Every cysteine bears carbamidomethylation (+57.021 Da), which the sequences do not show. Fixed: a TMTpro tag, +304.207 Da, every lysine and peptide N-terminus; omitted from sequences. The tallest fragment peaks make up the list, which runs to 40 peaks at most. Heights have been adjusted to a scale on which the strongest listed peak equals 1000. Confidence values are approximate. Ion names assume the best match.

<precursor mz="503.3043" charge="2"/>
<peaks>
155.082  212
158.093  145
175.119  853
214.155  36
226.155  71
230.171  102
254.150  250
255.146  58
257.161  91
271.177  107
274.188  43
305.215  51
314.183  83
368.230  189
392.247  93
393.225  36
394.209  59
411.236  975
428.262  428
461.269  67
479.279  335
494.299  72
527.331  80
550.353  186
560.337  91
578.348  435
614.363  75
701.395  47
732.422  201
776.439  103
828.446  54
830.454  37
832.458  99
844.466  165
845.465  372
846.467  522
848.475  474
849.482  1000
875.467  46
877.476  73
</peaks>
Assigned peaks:
411.236 y4-17
175.119 y1
578.348 b3
428.262 y4
479.279 b2
254.150 int(VPG)
155.082 int(PG)
732.422 b5
550.353 a3
158.093 y1-17
392.247 b1
560.337 b3-18
257.161 y2-17
314.183 y3-17
527.331 y5
614.363 y6
494.299 precursor-18^2+
461.269 b2-18
305.215 tag ion
274.188 y2
Best candidate: SSVPGVR, probability 99%
PTMs: only the fixed ones | Theoretical neutral mass: 1004.5939 Da | Cleavages seen: 5 of 6 | Source protein: Vimentin (Vim, A0ABK0LDF7) | Organism: Rattus norvegicus | Precursor neutral mass: 1004.594 Da | Stretches of unproven order: P4-G5

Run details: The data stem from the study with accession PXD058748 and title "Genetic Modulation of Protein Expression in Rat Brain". Species sampled: Rattus norvegicus. Protein cleavage by trypsin. Spectra from Orbitrap Fusion, fragmentation method HCD.